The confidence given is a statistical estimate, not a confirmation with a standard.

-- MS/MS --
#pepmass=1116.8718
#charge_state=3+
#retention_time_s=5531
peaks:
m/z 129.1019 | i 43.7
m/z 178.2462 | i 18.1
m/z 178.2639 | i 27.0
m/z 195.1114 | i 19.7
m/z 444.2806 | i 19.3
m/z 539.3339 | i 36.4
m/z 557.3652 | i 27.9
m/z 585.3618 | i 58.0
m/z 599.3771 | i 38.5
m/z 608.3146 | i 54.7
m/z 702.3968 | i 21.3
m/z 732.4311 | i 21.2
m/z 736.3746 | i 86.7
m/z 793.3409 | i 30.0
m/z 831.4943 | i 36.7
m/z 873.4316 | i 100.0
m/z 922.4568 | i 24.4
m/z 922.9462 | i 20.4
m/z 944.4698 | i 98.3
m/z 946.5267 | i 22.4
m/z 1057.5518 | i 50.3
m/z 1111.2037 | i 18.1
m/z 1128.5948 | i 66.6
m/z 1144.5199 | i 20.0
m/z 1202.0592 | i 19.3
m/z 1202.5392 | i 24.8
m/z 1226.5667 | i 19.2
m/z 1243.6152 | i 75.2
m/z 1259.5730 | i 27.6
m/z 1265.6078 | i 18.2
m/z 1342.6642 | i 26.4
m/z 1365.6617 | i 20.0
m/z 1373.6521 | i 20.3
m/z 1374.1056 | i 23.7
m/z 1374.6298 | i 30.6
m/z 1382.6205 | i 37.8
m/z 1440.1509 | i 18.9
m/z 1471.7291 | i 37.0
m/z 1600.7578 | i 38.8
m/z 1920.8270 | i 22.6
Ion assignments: y5 = 608.3146 | y6 +Q = 736.3746 | y7 +H = 873.4316 | y8 +A = 944.4698 | y9 +L = 1057.5518 | y10 +A = 1128.5948 | y11 +D = 1243.6152 | y12 +V = 1342.6642 | y13 +E = 1471.7291 | y14 +E = 1600.7578 | y17²⁺ +GSV = 922.4568 | y21²⁺ = 1144.5199 | y22²⁺ +D = 1202.0592 | y23²⁺ +D = 1259.5730 | y25²⁺ +FV = 1382.6205 | b5 = 585.3618 | b6 +F = 732.4311 | b7 +V = 831.4943 | b8 +D = 946.5267 | y25-NH3²⁺ = 1374.1056 | b12-NH3 = 1373.6521 | a5 = 557.3652 | parent-NH3³⁺ = 1111.2037
Sequence: KTELIFVDDNSQDGSVEEVDALAHQGYNVR (almost certain)
Formula: C143H222N40O53 | Precursor mass error: +0.9 ppm | Share of listed intensity explained: 70% | Bond coverage: 16 of 29 | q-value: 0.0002 | Residues the ladder does not order: K1-I5, N10-D13, G14-V16, G26-R30

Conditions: Digested with trypsin. Fragmentation mode: HCD.